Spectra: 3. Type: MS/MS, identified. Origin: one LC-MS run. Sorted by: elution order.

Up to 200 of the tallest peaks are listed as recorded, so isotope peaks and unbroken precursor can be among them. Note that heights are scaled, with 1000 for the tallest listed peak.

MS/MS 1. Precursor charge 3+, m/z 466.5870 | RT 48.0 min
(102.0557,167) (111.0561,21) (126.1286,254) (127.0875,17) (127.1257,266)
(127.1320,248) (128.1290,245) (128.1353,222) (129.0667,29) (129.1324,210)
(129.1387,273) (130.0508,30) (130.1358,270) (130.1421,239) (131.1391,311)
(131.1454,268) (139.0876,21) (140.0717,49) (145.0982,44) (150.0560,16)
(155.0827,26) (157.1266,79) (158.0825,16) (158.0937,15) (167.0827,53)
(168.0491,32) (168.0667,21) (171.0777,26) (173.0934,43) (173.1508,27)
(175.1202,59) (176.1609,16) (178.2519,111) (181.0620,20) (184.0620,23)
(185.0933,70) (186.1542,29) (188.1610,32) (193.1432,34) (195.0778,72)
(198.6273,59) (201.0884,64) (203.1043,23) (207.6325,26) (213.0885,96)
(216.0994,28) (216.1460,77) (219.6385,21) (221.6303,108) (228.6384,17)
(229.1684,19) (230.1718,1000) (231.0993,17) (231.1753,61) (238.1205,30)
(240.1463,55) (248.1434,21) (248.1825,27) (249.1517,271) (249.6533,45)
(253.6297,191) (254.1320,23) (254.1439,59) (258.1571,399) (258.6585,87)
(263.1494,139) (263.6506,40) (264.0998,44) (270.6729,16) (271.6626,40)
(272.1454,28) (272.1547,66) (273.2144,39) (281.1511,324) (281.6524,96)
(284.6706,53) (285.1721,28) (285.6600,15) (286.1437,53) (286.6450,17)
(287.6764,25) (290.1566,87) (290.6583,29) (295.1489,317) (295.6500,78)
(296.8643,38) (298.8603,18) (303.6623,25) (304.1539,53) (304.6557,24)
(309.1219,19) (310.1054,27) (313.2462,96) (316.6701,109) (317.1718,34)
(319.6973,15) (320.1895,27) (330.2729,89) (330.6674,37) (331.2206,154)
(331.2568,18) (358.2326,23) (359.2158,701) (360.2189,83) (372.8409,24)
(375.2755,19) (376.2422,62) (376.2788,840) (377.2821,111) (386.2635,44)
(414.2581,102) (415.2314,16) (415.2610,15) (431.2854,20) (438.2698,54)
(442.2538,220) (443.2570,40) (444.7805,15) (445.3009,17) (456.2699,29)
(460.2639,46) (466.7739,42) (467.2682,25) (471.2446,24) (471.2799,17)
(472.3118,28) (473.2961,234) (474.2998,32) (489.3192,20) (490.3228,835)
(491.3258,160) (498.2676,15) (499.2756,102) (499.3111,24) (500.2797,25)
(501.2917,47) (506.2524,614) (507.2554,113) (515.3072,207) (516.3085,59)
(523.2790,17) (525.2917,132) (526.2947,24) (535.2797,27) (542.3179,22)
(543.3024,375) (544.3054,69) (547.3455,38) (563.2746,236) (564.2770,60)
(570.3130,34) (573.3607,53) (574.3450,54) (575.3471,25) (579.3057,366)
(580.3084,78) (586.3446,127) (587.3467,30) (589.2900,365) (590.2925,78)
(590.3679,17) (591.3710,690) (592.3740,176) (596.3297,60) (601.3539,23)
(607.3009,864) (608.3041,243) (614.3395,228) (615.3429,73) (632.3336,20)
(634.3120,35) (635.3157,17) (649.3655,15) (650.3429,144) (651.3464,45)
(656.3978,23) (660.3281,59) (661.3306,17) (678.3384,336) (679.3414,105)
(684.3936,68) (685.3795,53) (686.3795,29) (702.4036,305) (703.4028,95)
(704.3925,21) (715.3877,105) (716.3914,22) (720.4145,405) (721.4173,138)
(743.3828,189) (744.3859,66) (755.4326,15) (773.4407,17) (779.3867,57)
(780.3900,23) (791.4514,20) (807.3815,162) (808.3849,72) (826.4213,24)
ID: [TMT6plex]-EM[Oxidation]TAETNK[TMT6plex] (99%)
Interpreted peaks: E immonium 102.0557; reporter ion 126.1286; reporter ion 127.1257; reporter ion 127.1320; reporter ion 128.1290; reporter ion 128.1353; reporter ion 129.1324; reporter ion 129.1387; reporter ion 130.1358; reporter ion 130.1421; reporter ion 131.1391; reporter ion 131.1454; TA-28 internal 145.0982; TA-18 internal 155.0827; TA internal 173.0934; AE internal 201.0884; ET-28 internal 203.1043; ET-18 internal 213.0885; TN internal 216.0994; tag ion 230.1718; ET internal 231.0993; tag ion iso1 231.1753; y3-17^2 287.6764; a1 331.2206; b1 359.2158; b1 iso1 360.2189; y1 376.2788; y1 iso1 377.2821; b2-64 442.2538; b2-64 iso1 443.2570; y2-18 472.3118; y2-17 473.2961; y2-17 iso1 474.2998; y2 490.3228; y2 iso1 491.3258; b2 506.2524; b2 iso1 507.2554; b3-64 543.3024; b3-64 iso1 544.3054; y3-18 573.3607; y3-17 574.3450; y3-17 iso1 575.3471; a3 579.3057; a3 iso1 580.3084; b3-18 589.2900; b3-18 iso1 590.2925; y3 591.3710; y3 iso1 592.3740; b3 607.3009; b3 iso1 608.3041; b4-64 614.3395; b4-64 iso1 615.3429; a4 650.3429; a4 iso1 651.3464; b4-18 660.3281; b4-18 iso1 661.3306; b4 678.3384; b4 iso1 679.3414; y4-18 702.4036; y4-18 iso1 703.4028; y4 720.4145; y4 iso1 721.4173; b5-64 743.3828; b5-64 iso1 744.3859; y5-18 773.4407; a5 779.3867; a5 iso1 780.3900; y5 791.4514; b5 807.3815; b5 iso1 808.3849

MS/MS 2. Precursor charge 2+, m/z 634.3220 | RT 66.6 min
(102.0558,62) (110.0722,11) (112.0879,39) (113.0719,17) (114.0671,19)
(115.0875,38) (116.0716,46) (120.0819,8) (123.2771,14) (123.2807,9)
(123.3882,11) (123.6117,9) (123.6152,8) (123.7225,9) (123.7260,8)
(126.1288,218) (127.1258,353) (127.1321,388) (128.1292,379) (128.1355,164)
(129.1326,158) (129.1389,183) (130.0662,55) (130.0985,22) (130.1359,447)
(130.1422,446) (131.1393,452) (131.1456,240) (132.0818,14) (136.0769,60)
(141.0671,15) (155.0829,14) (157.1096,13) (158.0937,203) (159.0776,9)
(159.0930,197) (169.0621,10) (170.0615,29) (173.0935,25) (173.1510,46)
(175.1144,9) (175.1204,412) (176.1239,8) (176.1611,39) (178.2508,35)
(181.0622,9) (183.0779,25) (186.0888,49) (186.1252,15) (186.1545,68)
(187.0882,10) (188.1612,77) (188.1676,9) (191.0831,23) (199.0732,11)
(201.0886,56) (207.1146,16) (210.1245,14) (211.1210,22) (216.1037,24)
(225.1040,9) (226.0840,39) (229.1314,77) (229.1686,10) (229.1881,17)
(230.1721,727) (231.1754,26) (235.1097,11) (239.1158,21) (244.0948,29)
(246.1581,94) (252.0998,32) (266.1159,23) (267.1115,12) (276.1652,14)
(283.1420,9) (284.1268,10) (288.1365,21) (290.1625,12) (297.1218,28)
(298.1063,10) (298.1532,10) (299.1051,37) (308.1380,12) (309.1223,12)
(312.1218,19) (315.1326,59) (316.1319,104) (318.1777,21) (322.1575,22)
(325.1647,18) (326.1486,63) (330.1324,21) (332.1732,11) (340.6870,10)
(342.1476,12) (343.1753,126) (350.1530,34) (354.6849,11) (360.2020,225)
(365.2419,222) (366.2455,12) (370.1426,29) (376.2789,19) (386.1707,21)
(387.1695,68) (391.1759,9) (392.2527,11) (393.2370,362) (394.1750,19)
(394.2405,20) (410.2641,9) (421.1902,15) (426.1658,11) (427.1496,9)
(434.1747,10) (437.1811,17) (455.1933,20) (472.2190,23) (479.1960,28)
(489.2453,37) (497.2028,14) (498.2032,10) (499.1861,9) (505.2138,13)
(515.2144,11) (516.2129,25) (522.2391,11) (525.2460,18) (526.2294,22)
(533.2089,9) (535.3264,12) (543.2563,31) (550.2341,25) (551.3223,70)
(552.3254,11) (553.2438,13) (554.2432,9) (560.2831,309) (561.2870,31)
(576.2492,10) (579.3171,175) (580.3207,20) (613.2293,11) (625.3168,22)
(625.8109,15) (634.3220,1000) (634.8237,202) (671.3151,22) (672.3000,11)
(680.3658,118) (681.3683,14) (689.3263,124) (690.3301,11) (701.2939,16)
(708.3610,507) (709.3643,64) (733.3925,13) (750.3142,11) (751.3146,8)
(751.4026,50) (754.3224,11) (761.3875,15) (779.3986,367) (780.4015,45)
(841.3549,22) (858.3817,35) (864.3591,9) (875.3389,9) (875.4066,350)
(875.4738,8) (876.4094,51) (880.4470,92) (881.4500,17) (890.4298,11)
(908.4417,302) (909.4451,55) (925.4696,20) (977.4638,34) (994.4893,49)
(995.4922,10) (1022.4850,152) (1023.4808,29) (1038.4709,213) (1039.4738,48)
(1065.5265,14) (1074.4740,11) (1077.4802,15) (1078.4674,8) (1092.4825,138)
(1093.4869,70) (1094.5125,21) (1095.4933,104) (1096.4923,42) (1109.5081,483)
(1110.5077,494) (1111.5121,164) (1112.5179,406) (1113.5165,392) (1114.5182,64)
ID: [TMT6plex]-YWEAENAR (99%)
Interpreted peaks: E immonium 102.0558; R-17 immonium 112.0879; reporter ion 126.1288; reporter ion 127.1258; reporter ion 127.1321; reporter ion 128.1292; reporter ion 128.1355; reporter ion 129.1326; reporter ion 129.1389; reporter ion 130.1359; reporter ion 130.1422; reporter ion 131.1393; reporter ion 131.1456; Y immonium 136.0769; y1-18 157.1096; y1-17 158.0937; W immonium 159.0930; EA-28 internal 173.0935; y1 175.1204; y1 iso1 176.1239; EA-18 internal 183.0779; NA internal 186.0888; EA internal 201.0886; EN-18 internal 226.0840; y2-17 229.1314; tag ion 230.1721; tag ion iso1 231.1754; EN internal 244.0948; y2 246.1581; WE-28 internal 288.1365; AEN-18 internal 297.1218; EAE-18 internal 312.1218; AEN internal 315.1326; WE internal 316.1319; EAE internal 330.1324; y3-17 343.1753; y3 360.2020; a1 365.2419; a1 iso1 366.2455; AENA internal 386.1707; WEA internal 387.1695; b1 393.2370; b1 iso1 394.2405; y4-17 472.2190; y4 489.2453; WEAE internal 516.2129; y5-17 543.2563; a2 551.3223; a2 iso1 552.3254; y5 560.2831; y5 iso1 561.2870; b2 579.3171; b2 iso1 580.3207; parent-18^2 625.3168; parent-17^2 625.8109; parent^2 634.3220; parent^2 iso1 634.8237; y6-18 671.3151; y6-17 672.3000; a3 680.3658; a3 iso1 681.3683; y6 689.3263; y6 iso1 690.3301; b3 708.3610; b3 iso1 709.3643; a4 751.4026; b4-18 761.3875; b4 779.3986; b4 iso1 780.4015; y7-17 858.3817; y7 875.4066; y7 iso1 876.4094; a5 880.4470; a5 iso1 881.4500; b5-18 890.4298; b5 908.4417; b5 iso1 909.4451; a6 994.4893; a6 iso1 995.4922; b6 1022.4850; b6 iso1 1023.4808

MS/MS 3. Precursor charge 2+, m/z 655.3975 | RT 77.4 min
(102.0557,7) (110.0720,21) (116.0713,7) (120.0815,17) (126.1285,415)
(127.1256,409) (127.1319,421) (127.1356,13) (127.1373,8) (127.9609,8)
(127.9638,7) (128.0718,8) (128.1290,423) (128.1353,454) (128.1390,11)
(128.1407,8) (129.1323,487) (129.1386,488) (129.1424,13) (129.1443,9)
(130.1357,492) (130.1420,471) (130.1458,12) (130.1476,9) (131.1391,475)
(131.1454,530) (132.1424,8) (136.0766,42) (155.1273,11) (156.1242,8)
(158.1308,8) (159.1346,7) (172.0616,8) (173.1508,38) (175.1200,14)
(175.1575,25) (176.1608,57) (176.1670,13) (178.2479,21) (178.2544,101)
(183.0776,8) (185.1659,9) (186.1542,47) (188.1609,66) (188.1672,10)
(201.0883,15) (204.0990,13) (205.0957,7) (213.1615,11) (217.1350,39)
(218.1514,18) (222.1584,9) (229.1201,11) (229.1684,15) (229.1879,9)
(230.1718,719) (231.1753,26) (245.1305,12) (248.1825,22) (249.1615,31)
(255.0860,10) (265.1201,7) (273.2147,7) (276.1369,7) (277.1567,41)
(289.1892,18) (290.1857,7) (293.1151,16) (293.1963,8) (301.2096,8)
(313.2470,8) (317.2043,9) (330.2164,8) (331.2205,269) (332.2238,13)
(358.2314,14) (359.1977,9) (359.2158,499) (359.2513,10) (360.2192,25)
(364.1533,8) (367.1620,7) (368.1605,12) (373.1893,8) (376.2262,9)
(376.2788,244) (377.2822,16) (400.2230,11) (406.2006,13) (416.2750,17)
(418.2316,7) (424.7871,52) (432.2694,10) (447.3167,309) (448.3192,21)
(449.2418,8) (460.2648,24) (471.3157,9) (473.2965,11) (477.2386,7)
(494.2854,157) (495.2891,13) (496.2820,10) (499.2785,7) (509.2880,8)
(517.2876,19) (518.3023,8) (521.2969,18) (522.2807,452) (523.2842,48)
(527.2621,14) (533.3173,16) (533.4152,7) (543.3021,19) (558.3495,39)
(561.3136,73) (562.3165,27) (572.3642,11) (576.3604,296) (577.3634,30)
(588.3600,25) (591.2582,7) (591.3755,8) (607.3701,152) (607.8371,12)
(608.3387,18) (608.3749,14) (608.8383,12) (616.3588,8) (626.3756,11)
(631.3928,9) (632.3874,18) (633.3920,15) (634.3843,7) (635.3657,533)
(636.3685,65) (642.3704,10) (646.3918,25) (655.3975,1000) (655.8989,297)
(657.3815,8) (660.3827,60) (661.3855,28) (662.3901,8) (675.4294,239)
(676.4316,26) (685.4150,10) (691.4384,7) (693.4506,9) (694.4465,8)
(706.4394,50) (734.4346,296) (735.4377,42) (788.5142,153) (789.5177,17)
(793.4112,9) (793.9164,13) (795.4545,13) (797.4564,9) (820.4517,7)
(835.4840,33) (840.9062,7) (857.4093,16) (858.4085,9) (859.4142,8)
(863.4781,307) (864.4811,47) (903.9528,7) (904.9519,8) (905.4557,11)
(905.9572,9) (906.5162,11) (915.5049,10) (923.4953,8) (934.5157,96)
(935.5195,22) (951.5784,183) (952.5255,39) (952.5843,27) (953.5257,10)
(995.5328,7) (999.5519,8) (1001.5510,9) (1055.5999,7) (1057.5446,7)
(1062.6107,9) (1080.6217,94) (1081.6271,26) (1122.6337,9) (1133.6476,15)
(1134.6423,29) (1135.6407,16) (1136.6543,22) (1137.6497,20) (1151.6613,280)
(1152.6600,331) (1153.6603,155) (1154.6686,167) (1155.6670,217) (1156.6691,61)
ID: [TMT6plex]-EYLVEAK[TMT6plex] (99%)
Interpreted peaks: E immonium 102.0557; reporter ion 126.1285; reporter ion 127.1256; reporter ion 127.1319; reporter ion 127.1356; reporter ion 127.1373; reporter ion 128.1290; reporter ion 128.1353; reporter ion 128.1390; reporter ion 128.1407; reporter ion 129.1323; reporter ion 129.1386; reporter ion 129.1424; reporter ion 129.1443; reporter ion 130.1357; reporter ion 130.1420; reporter ion 130.1458; reporter ion 130.1476; reporter ion 131.1391; reporter ion 131.1454; reporter ion iso1 132.1424; Y immonium 136.0766; EA-18 internal 183.0776; LV-28 internal 185.1659; EA internal 201.0883; LV internal 213.1615; VE internal 229.1201; tag ion 230.1718; tag ion iso1 231.1753; YL-28 internal 249.1615; YL internal 277.1567; a1 331.2205; a1 iso1 332.2238; b1 359.2158; y1-17 359.2513; b1 iso1 360.2192; YLV internal 376.2262; y1 376.2788; y1 iso1 377.2822; y2 447.3167; y2 iso1 448.3192; a2 494.2854; a2 iso1 495.2891; b2 522.2807; b2 iso1 523.2842; y3-18 558.3495; y3 576.3604; y3 iso1 577.3634; a3 607.3701; a3 iso1 608.3749; b3 635.3657; b3 iso1 636.3685; parent-18^2 646.3918; parent^2 655.3975; parent^2 iso1 655.8989; y4 675.4294; y4 iso1 676.4316; a4 706.4394; b4 734.4346; b4 iso1 735.4377; y5 788.5142; y5 iso1 789.5177; a5 835.4840; b5 863.4781; b5 iso1 864.4811; a6 906.5162; b6 934.5157; b6 iso1 935.5195; y6 951.5784; y6 iso1 952.5843

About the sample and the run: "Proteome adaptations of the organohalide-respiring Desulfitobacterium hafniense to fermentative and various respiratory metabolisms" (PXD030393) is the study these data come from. Sampled organism(s): Desulfitobacterium hafniense DCB-2. Experimental condition: strain: DCB-2; material: cells; extract: OFF-Gel peptide fraction; fraction: 02. Digestion protease: trypsin. Tandem mass spectra were obtained on Orbitrap Fusion Lumos by means of HCD fragmentation.